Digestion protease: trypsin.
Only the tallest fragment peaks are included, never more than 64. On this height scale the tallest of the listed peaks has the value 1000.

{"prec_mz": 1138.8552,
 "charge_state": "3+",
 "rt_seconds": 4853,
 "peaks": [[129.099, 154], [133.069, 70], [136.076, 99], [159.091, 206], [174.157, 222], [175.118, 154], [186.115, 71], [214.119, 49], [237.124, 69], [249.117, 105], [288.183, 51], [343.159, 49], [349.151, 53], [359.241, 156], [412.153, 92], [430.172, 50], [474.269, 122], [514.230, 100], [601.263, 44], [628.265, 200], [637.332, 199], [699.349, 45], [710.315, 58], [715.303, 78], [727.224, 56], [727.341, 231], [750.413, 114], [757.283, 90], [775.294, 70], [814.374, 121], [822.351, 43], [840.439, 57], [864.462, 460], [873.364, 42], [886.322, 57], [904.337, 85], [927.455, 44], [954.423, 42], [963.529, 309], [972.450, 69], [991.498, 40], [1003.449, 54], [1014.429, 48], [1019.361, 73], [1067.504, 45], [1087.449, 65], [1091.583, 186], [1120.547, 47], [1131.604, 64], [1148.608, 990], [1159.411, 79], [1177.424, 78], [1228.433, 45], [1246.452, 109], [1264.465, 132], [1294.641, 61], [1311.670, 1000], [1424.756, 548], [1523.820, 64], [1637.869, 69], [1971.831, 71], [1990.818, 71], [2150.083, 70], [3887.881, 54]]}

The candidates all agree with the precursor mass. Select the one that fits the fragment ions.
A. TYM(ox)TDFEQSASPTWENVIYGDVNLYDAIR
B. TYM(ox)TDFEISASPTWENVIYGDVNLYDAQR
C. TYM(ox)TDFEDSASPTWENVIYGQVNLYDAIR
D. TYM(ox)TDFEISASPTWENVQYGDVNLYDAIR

C
b and y ions that find a matching peak: 10 for A, 5 for B, 20 for C and 11 for D.

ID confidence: 99%
Explained peaks:
- 175.118: y1 +R
- 359.241: y3 +AI
- 474.269: y4 +D
- 637.332: y5 +Y
- 750.413: y6 +L
- 864.462: y7 +N
- 963.529: y8 +V
- 1091.583: y9 +Q
- 1148.608: y10 +G
- 1311.670: y11 +Y
- 1424.756: y12 +I
- 1523.820: y13 +V
- 1637.869: y14 +N
- 412.153: b3 +TYM(ox)
- 775.294: b6 +TDF
- 904.337: b7 +E
- 1019.361: b8 +D
- 1177.424: b10 +SA
- 1264.465: b11 +S
- 1990.818: b17
- 1294.641: y11-17
- 757.283: b6-18
- 886.322: b7-18
- 1159.411: b10-18
- 1246.452: b11-18
- 237.124: a2
- 214.119: internal NV
- 343.159: internal ENV
- 349.151: internal YGQ
- 430.172: internal WEN
- 514.230: internal PTWE
- 727.341: internal PTWENV
- 136.076: imm(Y)
- 159.091: imm(W)